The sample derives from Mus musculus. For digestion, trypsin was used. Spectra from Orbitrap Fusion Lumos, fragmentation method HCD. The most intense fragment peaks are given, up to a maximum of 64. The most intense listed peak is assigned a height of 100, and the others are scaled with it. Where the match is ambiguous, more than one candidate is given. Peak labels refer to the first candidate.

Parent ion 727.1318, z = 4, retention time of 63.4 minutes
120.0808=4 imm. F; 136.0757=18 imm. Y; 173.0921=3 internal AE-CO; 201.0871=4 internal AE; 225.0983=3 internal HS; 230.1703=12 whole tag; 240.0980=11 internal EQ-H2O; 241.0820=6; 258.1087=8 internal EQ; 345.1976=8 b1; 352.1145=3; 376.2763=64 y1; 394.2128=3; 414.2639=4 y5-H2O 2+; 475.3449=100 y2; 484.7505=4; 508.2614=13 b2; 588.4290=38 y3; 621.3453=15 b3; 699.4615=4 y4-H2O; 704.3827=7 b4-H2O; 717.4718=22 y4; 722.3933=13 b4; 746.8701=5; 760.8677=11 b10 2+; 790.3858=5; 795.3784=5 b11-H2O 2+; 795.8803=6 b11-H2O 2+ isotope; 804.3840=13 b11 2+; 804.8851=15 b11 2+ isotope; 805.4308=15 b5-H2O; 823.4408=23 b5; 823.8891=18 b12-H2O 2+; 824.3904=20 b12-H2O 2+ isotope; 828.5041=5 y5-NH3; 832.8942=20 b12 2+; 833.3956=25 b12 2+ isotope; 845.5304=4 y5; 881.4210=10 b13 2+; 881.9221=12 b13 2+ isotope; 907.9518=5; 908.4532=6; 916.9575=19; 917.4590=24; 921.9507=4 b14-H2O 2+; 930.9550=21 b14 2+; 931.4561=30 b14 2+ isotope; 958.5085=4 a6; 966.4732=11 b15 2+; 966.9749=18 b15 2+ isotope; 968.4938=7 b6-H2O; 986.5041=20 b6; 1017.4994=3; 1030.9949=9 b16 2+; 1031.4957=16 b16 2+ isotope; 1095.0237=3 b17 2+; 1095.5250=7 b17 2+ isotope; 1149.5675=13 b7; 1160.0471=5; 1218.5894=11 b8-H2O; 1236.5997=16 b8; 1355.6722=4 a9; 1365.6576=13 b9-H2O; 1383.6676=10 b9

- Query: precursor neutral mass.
  2904.498 Da, found by subtracting 1.00728 from the m/z and multiplying the difference by 4.

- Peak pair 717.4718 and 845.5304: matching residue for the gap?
  Delta = 128.0586; match: glutamine (Q) (residue mass 128.0586).

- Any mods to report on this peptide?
  Yes, it carries a TMT 6/10/11-plex tag on the N-terminus and a TMT 6/10/11-plex tag on K21.

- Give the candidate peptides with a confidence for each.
  #1 [TMT6plex]-DYLTTYYSFHSGPVAEQEIVK[TMT6plex] (99%)

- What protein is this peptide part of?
  Indolethylamine N-methyltransferase (Inmt, P40936), residues 20 to 40.

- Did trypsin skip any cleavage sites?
  No missed sites.